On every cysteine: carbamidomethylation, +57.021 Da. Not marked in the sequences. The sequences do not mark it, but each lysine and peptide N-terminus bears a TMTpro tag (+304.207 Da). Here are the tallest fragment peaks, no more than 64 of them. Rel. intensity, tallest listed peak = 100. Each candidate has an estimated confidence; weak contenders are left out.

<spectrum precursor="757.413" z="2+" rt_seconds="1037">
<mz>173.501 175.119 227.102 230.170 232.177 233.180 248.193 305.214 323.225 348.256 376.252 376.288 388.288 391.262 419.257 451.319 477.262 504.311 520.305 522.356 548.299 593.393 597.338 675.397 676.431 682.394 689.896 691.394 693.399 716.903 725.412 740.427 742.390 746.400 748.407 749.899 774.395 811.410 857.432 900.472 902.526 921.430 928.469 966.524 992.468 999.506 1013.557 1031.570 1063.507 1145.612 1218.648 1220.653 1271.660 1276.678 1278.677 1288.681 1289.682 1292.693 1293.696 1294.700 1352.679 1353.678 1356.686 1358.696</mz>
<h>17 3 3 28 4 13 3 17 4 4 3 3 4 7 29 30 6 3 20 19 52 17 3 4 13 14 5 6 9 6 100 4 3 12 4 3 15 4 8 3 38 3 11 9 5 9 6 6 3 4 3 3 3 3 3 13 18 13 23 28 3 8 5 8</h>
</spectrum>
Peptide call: NEPEM(ox)AAK, secure
Chemical formula: C52[13C]14H110N12[15N]4O21S; Explained intensity: 59%; Bond coverage: 6 of 7; Protein match: Alpha-2-macroglobulin receptor-associated protein (Lrpap1, Q99068); Position in protein: 43-50; Species: Rattus norvegicus; Observed mass: 1512.811 Da; Residues whose order the peaks leave open: P3-E4
Assigned peaks:
mz,ion
305.214,whole tag
391.262,a1
419.257,b1
451.319,y1
520.305,a2
522.356,y2
548.299,b2
593.393,y3
676.431,y4-CH4SO
725.412,precursor-CH4SO^2+
740.427,y4
746.400,a4
748.407,precursor-H2O^2+
774.395,b4
857.432,b5-CH4SO
902.526,y6-CH4SO
921.430,b5
928.469,b6-CH4SO
966.524,y6
992.468,b6
999.506,b7-CH4SO
1031.570,y7-CH4SO
1063.507,b7

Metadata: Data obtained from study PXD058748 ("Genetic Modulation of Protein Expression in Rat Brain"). The sample under study is from Rattus norvegicus. The sample: material: whole brain. The digest was prepared with trypsin. Fragmentation by HCD; spectra measured on Orbitrap Fusion.